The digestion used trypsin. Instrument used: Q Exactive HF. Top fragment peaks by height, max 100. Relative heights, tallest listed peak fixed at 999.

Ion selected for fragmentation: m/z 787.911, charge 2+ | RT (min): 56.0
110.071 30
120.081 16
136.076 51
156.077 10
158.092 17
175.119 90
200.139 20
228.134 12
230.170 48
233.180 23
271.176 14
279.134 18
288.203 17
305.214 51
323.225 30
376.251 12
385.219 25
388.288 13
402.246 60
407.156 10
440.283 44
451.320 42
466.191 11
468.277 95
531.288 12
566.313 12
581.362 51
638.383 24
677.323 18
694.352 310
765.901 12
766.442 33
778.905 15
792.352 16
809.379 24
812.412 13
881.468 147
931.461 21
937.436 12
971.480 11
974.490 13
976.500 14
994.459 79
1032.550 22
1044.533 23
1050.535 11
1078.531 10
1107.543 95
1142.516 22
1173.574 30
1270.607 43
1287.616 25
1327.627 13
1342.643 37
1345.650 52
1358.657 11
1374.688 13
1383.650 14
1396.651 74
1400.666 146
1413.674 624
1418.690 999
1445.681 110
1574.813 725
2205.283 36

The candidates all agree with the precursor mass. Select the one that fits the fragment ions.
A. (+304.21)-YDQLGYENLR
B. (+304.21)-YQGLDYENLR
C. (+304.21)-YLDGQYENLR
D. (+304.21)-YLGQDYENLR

D: (+304.21)-YLGQDYENLR.

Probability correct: 99%
Fragment matches: 136.076 [immonium Y]; 158.092 [y(1)-NH3]; 175.119 [y(1)]; 271.176 [y(2)-NH3]; 288.203 [y(2)]; 305.214 [cleaved tag]; 385.219 [y(3)-NH3]; 402.246 [y(3)]; 407.156 [QDY internal]; 440.283 [a(1)]; 468.277 [b(1)]; 531.288 [y(4)]; 581.362 [b(2)]; 638.383 [b(3)]; 677.323 [y(5)-NH3]; 694.352 [y(5)]; 766.442 [b(4)]; 778.905 [precursor-H2O++]; 792.352 [y(6)-NH3]; 809.379 [y(6)]; 881.468 [b(5)]; 937.436 [y(7)]; 994.459 [y(8)]; 1044.533 [b(6)]; 1107.543 [y(9)]; 1173.574 [b(7)]; 1287.616 [b(8)]; 1574.813 [precursor]